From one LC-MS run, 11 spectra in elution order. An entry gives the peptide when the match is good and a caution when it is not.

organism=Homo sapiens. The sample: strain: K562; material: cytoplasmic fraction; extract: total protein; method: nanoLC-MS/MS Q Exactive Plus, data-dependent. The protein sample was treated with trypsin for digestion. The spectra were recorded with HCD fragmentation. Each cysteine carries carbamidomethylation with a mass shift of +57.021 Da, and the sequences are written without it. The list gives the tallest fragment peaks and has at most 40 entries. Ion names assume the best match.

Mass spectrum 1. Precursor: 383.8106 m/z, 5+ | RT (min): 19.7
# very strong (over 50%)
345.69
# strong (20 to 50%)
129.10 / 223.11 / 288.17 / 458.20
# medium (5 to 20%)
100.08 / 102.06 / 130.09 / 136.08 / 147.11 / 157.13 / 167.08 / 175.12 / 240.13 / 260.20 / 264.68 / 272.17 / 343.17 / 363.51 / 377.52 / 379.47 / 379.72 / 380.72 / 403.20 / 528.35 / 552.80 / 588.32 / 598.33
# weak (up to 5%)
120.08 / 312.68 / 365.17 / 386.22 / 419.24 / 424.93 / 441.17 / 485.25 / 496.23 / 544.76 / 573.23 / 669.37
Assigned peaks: 102.06: E immonium, 129.10: y1-H2O, 130.09: y1-NH3, 147.11: y1, 157.13: a2, 260.20: y2, 552.80: y9^2+, 588.32: y10^2+, 669.37: b6
Best candidate: ALRVDNAASEKNKEELK
Reliability: 90%

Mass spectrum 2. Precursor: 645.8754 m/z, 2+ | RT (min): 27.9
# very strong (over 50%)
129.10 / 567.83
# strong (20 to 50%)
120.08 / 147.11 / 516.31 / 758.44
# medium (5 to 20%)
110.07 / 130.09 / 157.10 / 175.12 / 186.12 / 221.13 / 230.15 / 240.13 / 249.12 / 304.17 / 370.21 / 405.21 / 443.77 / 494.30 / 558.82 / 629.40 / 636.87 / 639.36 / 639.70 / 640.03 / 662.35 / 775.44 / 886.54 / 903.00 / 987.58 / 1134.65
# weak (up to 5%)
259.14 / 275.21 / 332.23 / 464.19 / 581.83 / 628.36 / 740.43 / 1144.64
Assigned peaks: 120.08: F immonium, 129.10: a2, 130.09: y1-NH3, 147.11: y1, 157.10: b2, 186.12: int(GK), 221.13: int(FT-CO), 230.15: int(TK), 249.12: int(FT), 275.21: y2, 304.17: b3, 332.23: y3, 370.21: int(PSGK), 405.21: b4, 443.77: y8^2+, 494.30: y9^2+, 516.31: y5, 558.82: y10-H2O^2+, 567.83: y10^2+, 629.40: y6, 636.87: prec-H2O^2+, 662.35: b6, 740.43: y7-H2O, 758.44: y7, 775.44: b7, 886.54: y8, 987.58: y9, 1134.65: y10, 1144.64: b11
Best candidate: GVFTKELPSGKK
Reliability: 99%

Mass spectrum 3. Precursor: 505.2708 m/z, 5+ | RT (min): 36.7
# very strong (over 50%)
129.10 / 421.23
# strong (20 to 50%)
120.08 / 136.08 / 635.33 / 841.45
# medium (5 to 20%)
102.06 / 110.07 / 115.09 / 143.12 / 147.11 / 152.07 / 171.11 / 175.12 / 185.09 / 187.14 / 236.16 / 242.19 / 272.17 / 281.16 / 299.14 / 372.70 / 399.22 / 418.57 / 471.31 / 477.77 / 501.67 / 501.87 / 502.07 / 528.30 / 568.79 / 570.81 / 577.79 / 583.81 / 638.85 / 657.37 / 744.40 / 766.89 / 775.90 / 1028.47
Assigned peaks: 102.06: E immonium, 143.12: int(AV-CO), 171.11: int(AV), 175.12: y1, 185.09: int(PS), 236.16: y4^2+, 242.19: b2, 272.17: y2, 281.16: y8^3+, 372.70: y7^2+, 418.57: y12^3+, 421.23: y8^2+, 471.31: y4, 477.77: y9^2+, 501.67: prec-H2O^5+, 501.87: prec-NH3^5+, 502.07: prec-NH3^5+ isotope, 528.30: y10^2+, 570.81: b11^2+, 635.33: b12^2+, 657.37: y6, 744.40: y7, 775.90: b15-H2O^2+, 841.45: y8
Best candidate: IKGDAVGRVDEEPTTLPSGEAKPR
Reliability: 90%

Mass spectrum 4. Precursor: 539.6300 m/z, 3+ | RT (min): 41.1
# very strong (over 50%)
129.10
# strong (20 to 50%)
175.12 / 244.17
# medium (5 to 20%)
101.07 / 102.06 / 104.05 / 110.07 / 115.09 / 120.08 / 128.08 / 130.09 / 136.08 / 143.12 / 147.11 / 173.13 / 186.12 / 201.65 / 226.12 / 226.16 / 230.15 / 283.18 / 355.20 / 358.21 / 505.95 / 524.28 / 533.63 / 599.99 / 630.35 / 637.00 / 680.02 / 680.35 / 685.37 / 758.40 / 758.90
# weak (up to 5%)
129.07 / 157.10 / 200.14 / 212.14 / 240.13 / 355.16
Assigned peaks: 101.07: Q immonium, 102.06: E immonium, 120.08: F immonium, 129.10: y1-H2O, 130.09: y1-NH3, 147.11: y1, 212.14: b2-H2O, 226.16: y2-H2O, 230.15: b2, 244.17: y2, 283.18: b5-H2O^2+, 355.20: y3-NH3, 358.21: b3, 505.95: y12^3+, 533.63: prec-H2O^3+, 630.35: y10^2+, 685.37: y11-H2O^2+
Best candidate: TKQPKECFLIQPK
Reliability: 90%

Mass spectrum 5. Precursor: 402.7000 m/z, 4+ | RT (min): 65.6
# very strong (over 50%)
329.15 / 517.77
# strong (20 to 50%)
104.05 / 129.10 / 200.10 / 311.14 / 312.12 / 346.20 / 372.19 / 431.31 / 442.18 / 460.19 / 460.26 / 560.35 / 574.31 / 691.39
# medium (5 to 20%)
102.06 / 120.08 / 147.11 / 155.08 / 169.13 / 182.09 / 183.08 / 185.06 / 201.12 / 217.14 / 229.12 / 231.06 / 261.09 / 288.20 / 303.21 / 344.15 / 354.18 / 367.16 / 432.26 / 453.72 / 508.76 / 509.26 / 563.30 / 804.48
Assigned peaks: 102.06: E immonium, 104.05: M immonium, 129.10: y1-H2O, 147.11: y1, 182.09: b2-H2O, 183.08: b2-NH3, 200.10: b2, 201.12: int(LD-CO), 229.12: int(LD), 231.06: int(DD), 261.09: int(EM), 303.21: y2, 311.14: b3-H2O, 312.12: b3-NH3, 329.15: b3, 344.15: int(LDD), 346.20: y5^2+, 431.31: y3, 442.18: b4-H2O, 460.19: b4, 460.26: y7^2+, 508.76: y8-H2O^2+, 509.26: y8-NH3^2+, 517.77: y8^2+, 560.35: y4, 574.31: y9^2+, 691.39: y5, 804.48: y6
Best candidate: QAEMLDDLMEKRK as its M+1 isotope
Reliability: 90%

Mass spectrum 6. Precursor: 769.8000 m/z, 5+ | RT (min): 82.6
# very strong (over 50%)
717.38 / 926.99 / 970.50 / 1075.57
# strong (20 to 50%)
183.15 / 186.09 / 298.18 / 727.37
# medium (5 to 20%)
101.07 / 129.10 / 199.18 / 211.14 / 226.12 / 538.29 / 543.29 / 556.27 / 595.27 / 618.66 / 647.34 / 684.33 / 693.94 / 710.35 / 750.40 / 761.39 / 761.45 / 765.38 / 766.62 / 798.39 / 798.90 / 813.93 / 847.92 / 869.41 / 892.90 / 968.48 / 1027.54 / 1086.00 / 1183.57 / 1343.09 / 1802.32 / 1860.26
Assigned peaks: 101.07: Q immonium, 183.15: int(PI-CO), 186.09: int(QG), 211.14: int(PI), 226.12: b2-NH3, 298.18: int(PIS), 556.27: int(PQSSGV), 647.34: y16^3+, 710.35: b6-NH3, 717.38: y18^3+, 727.37: b6, 750.40: y19^3+, 798.39: b15^2+, 798.90: b15^2+ isotope, 813.93: y13^2+, 847.92: b16^2+, 926.99: y15^2+, 970.50: y16^2+, 1075.57: y18^2+, 1183.57: b11
Best candidate: NKENLQPQSSGVQGQVPISPEPLQRPEMLKEETR as its M+1 isotope
Reliability: 60%

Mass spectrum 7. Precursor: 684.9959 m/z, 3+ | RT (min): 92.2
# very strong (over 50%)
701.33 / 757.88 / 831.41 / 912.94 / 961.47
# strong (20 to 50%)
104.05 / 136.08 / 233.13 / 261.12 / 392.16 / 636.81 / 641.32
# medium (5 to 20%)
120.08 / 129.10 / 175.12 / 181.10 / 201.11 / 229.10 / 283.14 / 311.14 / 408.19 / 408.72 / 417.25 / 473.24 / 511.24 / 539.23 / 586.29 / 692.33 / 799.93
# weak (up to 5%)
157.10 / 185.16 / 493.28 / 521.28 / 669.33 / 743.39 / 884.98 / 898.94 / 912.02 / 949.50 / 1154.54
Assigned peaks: 104.05: M immonium, 120.08: F immonium, 136.08: Y immonium, 175.12: y1, 201.11: a2, 229.10: b2, 233.13: int(PY-CO), 261.12: int(PY), 283.14: int(YF-CO), 311.14: int(YF), 392.16: b3, 408.19: int(PYF), 408.72: y6^2+, 417.25: y3, 473.24: y7^2+, 511.24: a4, 521.28: int(PYFI), 539.23: b4, 586.29: y9^2+, 636.81: y10^2+, 641.32: y15^3+, 692.33: y11-H2O^2+, 701.33: y11^2+, 757.88: y12^2+, 831.41: y13^2+, 912.94: y14^2+, 961.47: y15^2+, 1154.54: y9-NH3
Best candidate: MPYFIETPEERQDIER
Reliability: 99%

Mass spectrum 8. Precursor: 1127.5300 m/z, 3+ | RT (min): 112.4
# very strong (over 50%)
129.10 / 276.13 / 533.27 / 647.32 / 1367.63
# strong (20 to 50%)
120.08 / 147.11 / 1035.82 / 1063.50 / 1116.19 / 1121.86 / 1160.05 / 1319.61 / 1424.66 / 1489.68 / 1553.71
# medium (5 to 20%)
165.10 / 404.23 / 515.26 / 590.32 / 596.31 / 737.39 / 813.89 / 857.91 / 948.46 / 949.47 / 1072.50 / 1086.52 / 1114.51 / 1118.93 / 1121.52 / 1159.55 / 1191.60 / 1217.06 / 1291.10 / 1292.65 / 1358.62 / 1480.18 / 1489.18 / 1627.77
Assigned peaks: 120.08: F immonium, 129.10: y1-H2O, 147.11: y1, 276.13: b2, 404.23: b3, 515.26: b4-H2O, 533.27: b4, 590.32: y5, 596.31: y11^2+, 647.32: b5, 737.39: y6, 813.89: y15^2+, 948.46: b8, 949.47: y8, 1035.82: y29^3+, 1063.50: b9, 1121.52: prec-H2O^3+, 1121.86: prec-NH3^3+, 1159.55: b21^2+, 1160.05: b21^2+ isotope, 1191.60: y11, 1217.06: y23^2+, 1292.65: y12, 1358.62: y26-H2O^2+, 1367.63: y26^2+, 1424.66: y27^2+, 1480.18: y28-H2O^2+, 1489.18: y28^2+, 1489.68: y28^2+ isotope
Best candidate: FQKENPGFDFSGAEISGNYTKGGPDFSNLEK
Reliability: 90%

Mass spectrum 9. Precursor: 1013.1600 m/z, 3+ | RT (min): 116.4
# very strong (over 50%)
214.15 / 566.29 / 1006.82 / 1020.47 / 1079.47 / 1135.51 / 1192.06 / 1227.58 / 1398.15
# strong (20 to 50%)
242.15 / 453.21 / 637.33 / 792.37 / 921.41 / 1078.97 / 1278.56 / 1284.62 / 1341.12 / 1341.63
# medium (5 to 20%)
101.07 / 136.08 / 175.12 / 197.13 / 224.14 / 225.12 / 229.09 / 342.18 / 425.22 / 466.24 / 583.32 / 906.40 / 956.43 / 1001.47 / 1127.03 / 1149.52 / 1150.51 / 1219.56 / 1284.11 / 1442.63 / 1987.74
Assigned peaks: 101.07: a1, 136.08: Y immonium, 175.12: y1, 214.15: a2, 224.14: b2-H2O, 225.12: b2-NH3, 229.09: int(NN), 242.15: b2, 342.18: int(LNN), 453.21: b4-NH3, 466.24: y3, 566.29: b5-NH3, 583.32: b5, 637.33: b6-NH3, 792.37: y5, 921.41: y6, 1006.82: prec-H2O^3+, 1020.47: y7, 1078.97: y16^2+, 1079.47: y16^2+ isotope, 1135.51: y17^2+, 1149.52: y8, 1192.06: y18^2+, 1227.58: y19^2+, 1278.56: y9, 1284.11: y20^2+, 1284.62: y20^2+ isotope, 1341.12: y21^2+, 1341.63: y21^2+ isotope, 1398.15: y22^2+
Best candidate: QLNNLALLCQNQGKYEEVEYYYQR as its M+1 isotope
Reliability: 90%

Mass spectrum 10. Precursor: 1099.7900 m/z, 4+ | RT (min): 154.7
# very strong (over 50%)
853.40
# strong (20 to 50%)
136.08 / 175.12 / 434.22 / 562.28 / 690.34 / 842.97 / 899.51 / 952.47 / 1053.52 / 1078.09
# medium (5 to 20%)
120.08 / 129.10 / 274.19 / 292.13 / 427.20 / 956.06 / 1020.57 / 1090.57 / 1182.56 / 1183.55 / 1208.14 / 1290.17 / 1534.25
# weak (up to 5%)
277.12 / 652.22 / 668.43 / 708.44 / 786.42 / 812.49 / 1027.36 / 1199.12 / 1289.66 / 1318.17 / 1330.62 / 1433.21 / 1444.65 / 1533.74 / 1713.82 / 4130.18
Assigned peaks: 120.08: F immonium, 136.08: Y immonium, 175.12: y1, 274.19: y2, 277.12: int(FE), 292.13: int(YQ), 427.20: y6^2+, 434.22: y3, 562.28: y4, 668.43: b6, 690.34: y5, 708.44: b7-NH3, 786.42: b14^2+, 812.49: b8, 842.97: b15^2+, 853.40: y6, 899.51: b16^2+, 952.47: y7, 956.06: b17^2+, 1020.57: b18^2+, 1053.52: y8, 1078.09: b19^2+, 1090.57: b10, 1182.56: y9, 1199.12: b21-H2O^2+, 1208.14: b21^2+, 1289.66: b22^2+, 1290.17: b22^2+ isotope, 1318.17: b23^2+, 1444.65: y11, 1533.74: b27^2+, 1534.25: b27^2+ isotope, 1713.82: b30-NH3^2+
Best candidate: AKIELLGSYDPQKQLIIEDPYYGNDSDFETVYQQCVR as its M+1 isotope
Reliability: 80%
Alternatives: AKIELLGSYDPQKQLIIEDPYYGN(deam)DSDFETVYQQCVR (confidence 10%)

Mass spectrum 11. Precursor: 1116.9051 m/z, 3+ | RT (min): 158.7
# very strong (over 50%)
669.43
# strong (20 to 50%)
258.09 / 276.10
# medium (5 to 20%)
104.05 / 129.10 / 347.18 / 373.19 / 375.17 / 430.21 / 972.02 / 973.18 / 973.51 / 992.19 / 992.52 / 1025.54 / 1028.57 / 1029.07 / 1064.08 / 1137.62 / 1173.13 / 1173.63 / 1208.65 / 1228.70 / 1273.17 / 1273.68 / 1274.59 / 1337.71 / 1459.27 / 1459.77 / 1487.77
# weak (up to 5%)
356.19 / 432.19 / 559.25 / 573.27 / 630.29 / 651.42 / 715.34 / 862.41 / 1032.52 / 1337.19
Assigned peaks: 104.05: M immonium, 129.10: y1-H2O, 258.09: b3-H2O, 276.10: b3, 347.18: a4, 373.19: int(PFQ), 375.17: b4, 430.21: int(GPFQ), 432.19: b5, 573.27: int(PFQEA), 651.42: y6-H2O, 669.43: y6, 972.02: y18^2+, 1028.57: y19^2+, 1029.07: y19^2+ isotope, 1064.08: y20^2+, 1137.62: y21^2+, 1173.13: y22^2+, 1173.63: y22^2+ isotope, 1208.65: y23^2+, 1228.70: y11, 1273.17: y24^2+, 1273.68: y24^2+ isotope, 1337.19: y25^2+, 1337.71: y25^2+ isotope, 1459.27: y27^2+, 1459.77: y27^2+ isotope, 1487.77: y28^2+
Best candidate: GSMVGPFQEAAFALPVSGMDKPVFTDPPVKTK
Reliability: 90%